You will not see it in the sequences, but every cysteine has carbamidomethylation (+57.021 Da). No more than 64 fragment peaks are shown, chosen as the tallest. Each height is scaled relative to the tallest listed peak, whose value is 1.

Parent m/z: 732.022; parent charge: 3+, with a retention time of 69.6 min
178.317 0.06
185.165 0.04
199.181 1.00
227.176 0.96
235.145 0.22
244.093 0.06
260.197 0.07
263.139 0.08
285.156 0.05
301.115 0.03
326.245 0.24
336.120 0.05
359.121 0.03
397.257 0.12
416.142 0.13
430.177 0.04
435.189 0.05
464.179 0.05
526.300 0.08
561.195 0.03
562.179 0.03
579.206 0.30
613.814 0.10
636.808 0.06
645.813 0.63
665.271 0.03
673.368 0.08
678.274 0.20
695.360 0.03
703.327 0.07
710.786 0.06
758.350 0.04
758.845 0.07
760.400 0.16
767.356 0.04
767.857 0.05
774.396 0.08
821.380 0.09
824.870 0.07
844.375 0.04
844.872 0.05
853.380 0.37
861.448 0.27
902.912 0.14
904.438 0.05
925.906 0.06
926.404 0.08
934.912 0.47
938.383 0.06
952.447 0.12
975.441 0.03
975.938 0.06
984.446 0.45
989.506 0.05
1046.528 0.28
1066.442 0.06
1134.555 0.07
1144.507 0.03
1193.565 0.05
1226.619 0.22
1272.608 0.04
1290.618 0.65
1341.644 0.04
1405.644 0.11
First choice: LIVYGDQDPM[Oxidation]GQTSFEHLK, probability 0.98
Modifications: oxidation on M10
Chemical formula: C97H148N24O32S
Explained intensity: 88%
Source protein: Putative protein-lysine deacylase ABHD14B (ABHD14B, Q96IU4)
Residues: 155-173
Termini: one end was not made by the enzyme
Residues whose order the peaks leave open: L18-K19
Peak labels:
178.317 0.06 unknown
185.165 0.04 unknown
199.181 1.00 a2+
227.176 0.96 b2+
235.145 0.22 int. VY-CO
244.093 0.06 int. DQ
260.197 0.07 y2+
263.139 0.08 int. VY
285.156 0.05 unknown
301.115 0.03 int. GDQ
326.245 0.24 b3+
336.120 0.05 int. YGD
359.121 0.03 int. DQD
397.257 0.12 y3+
416.142 0.13 int. GDQD
430.177 0.04 int. PM[Oxidation]GQ
435.189 0.05 int. VYGD
464.179 0.05 int. YGDQ
526.300 0.08 y4+
561.195 0.03 unknown
562.179 0.03 unknown
579.206 0.30 unknown
613.814 0.10 y11-CH4SO++
636.808 0.06 y11-H2O++
645.813 0.63 y11++
665.271 0.03 unknown
673.368 0.08 y5+
678.274 0.20 unknown
695.360 0.03 unknown
703.327 0.07 y12++
710.786 0.06 unknown
758.350 0.04 y13-H2O++
758.845 0.07 y13-NH3++
760.400 0.16 y6+
767.356 0.04 y13++
767.857 0.05 y13++ 13C
774.396 0.08 unknown
821.380 0.09 y15-CH4SO++
824.870 0.07 y14++
844.375 0.04 y15-H2O++
844.872 0.05 y15-NH3++
853.380 0.37 y15++
861.448 0.27 y7+
902.912 0.14 y16-CH4SO++
904.438 0.05 b8+
925.906 0.06 y16-H2O++
926.404 0.08 y16-NH3++
934.912 0.47 y16++
938.383 0.06 unknown
952.447 0.12 y17-CH4SO++
975.441 0.03 y17-H2O++
975.938 0.06 y17-NH3++
984.446 0.45 y17++
989.506 0.05 y8+
1046.528 0.28 y9+
1066.442 0.06 unknown
1134.555 0.07 unknown
1144.507 0.03 unknown
1193.565 0.05 y10+
1226.619 0.22 y11-CH4SO+
1272.608 0.04 y11-H2O+
1290.618 0.65 y11+
1341.644 0.04 y12-CH4SO+
1405.644 0.11 y12+

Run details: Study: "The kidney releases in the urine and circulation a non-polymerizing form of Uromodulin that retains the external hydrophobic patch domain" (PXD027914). Sample origin: Homo sapiens. Sample details: method: Orbitrap Fusion Lumos, trypsin digest, EThcD. Enzymatic digestion was performed using trypsin. Note that fragmentation was by HCD.